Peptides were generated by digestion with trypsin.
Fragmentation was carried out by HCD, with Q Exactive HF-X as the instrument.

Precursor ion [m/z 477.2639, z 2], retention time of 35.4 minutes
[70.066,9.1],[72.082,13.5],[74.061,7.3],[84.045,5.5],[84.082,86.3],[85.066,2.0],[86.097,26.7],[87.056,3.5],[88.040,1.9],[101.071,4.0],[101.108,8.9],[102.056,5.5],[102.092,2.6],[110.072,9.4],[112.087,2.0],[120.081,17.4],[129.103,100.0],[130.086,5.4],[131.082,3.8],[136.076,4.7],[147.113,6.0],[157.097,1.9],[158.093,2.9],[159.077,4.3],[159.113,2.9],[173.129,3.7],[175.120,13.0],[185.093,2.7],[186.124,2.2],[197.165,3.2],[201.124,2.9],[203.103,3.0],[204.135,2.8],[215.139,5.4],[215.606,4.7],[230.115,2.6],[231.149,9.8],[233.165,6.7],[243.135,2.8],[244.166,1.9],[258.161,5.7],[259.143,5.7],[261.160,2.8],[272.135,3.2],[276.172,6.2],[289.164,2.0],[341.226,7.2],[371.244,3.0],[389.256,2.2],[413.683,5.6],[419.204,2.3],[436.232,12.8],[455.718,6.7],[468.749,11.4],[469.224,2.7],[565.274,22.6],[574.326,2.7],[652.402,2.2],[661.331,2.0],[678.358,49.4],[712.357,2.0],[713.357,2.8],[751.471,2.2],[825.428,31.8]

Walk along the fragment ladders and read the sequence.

From precursor m/z 477.2639 and charge 2+, the neutral mass comes to 952.513 Da.

Reading from the C-terminal end, the y series starts at water plus a proton (19.018):
y1 175.120: +156.102 = R
y2 289.164: +114.044 = N
y3 436.232: +147.068 = F
y4 565.274: +129.042 = E
y5 678.358: +113.084 = L/I
y6 825.428: +147.070 = F
Subtracting the last y ion from MH+: 128.09 = K

b ladder (N-terminus first), start = proton (1.007):
b2 276.172: +275.165 = a gap consistent with F + K
b3 389.256: +113.084 = L/I

The matching sequence is KFIEFNR, which has a calculated mass of 952.513 Da. The mass differences alone cannot distinguish L from I.

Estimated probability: 99%
Explained peaks: y1 at 175.120 | y2 at 289.164 | y3 at 436.232 | y4 at 565.274 | y5 at 678.358 | y6 at 825.428 | b2 at 276.172 | b3 at 389.256 | y1-NH3 at 158.093 | y2-NH3 at 272.135 | y3-NH3 at 419.204 | y5-NH3 at 661.331 | b2-H2O at 258.161 | b2-NH3 at 259.143 | b3-H2O at 371.244 | a1 at 101.108 | parent-NH3++ at 468.749 | imm E-H2O at 84.045 | imm K-NH3 at 84.082 | imm L/I at 86.097 | imm N at 87.056 | imm E at 102.056 | imm R-NH3 at 112.087 | imm F at 120.081